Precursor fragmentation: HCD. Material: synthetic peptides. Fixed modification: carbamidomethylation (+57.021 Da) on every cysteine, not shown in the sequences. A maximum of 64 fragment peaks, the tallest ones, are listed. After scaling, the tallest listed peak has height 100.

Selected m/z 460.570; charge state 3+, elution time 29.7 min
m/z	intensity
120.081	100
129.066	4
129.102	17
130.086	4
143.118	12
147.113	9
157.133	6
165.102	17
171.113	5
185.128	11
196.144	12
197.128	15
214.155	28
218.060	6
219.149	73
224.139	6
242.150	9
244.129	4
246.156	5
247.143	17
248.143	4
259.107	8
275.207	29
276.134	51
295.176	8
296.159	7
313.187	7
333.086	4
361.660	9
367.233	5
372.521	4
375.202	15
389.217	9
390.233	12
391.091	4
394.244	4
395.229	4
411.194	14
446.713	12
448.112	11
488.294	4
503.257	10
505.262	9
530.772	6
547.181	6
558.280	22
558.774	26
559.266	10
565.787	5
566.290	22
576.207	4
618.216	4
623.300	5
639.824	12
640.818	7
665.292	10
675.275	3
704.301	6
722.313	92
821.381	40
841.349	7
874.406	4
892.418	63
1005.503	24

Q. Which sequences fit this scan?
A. VFQIAVGCDDKK (confidence 0.99)

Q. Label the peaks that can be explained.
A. 120.081 is imm F; 129.102 is y1-18; 130.086 is y1-17; 143.118 is int AV-28; 147.113 is y1; 157.133 is int IA-28; 171.113 is int AV; 185.128 is int IA; 214.155 is int QI-28; 218.060 is int GC; 219.149 is a2; 242.150 is int QI; 244.129 is y4-18^2; 247.143 is b2; 275.207 is y2; 276.134 is int FQ; 313.187 is int QIA; 333.086 is int GCD; 361.660 is y6^2; 375.202 is b3; 389.217 is int FQI; 390.233 is y3; 391.091 is int CDD; 411.194 is y7^2; 446.713 is y8^2; 448.112 is int GCDD; 503.257 is y9^2; 505.262 is y4; 558.280 is y10-18^2; 558.774 is y10-17^2; 640.818 is y11^2; 665.292 is y5; 704.301 is y6-18; 722.313 is y6; 821.381 is y7; 874.406 is y8-18; 892.418 is y8; 1005.503 is y9

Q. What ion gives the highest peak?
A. Peak at m/z 120.081, assigned imm F: the immonium ion of phenylalanine.